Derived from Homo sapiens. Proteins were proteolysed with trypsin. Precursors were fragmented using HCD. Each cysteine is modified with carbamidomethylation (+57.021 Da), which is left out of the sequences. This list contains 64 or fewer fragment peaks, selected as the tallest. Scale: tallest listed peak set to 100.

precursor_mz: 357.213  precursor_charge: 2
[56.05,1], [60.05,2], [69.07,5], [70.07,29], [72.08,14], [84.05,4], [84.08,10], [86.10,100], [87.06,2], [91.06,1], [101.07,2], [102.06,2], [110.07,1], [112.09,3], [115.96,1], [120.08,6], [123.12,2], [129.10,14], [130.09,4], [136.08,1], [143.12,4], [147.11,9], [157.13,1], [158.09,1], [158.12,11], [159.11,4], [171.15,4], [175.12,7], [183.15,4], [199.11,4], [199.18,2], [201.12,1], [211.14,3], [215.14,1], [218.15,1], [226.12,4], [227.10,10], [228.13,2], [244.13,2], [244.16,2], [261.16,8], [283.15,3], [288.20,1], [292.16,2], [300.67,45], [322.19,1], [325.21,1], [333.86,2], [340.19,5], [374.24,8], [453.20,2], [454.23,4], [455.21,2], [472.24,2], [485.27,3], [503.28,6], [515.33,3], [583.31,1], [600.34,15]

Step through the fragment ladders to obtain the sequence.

For precursor m/z 357.213 and charge 2+: neutral mass 712.411 Da.

From the C-terminus, the y series, with water plus one proton (19.018) as its origin:
y1 147.11: +128.09 = K
y 261.16: +114.05 = tentatively N, or G + G
y 374.24: +113.08 = L/I
y 503.28: +129.04 = E
y 600.34: +97.06 = P
The last y ion falls 113.08 short of MH+, which corresponds to L/I

b ions read from the N-terminal end; the starting point is a proton (1.007):
b2 211.14: +210.13 = a gap that fits L/I + P (order open)
b3 340.19: +129.05 = E

These steps get as far as LPEL<gap 114.05>K, leaving the gaps open. Any L could be I.

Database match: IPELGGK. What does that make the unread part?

- GG: calculated 114.043, observed 114.05
Calculated mass 712.412 Da; observed 712.411 Da.

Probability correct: 98%
Matched peaks:
86.10	immonium L/I
300.67	y6++
70.07	immonium P
600.34	y6
129.10	y1-H2O
227.10	internal PE
84.08	immonium K-NH3
147.11	y1
261.16	y3
374.24	y4
503.28	y5
340.19	b3
84.05	immonium E-H2O
130.09	y1-NH3
183.15	a2
199.11	internal PE-CO
454.23	internal PELGG
211.14	b2
485.27	y5-H2O
102.06	immonium E
244.13	y3-NH3
292.16	y6-NH3++
228.13	internal LGG
583.31	y6-NH3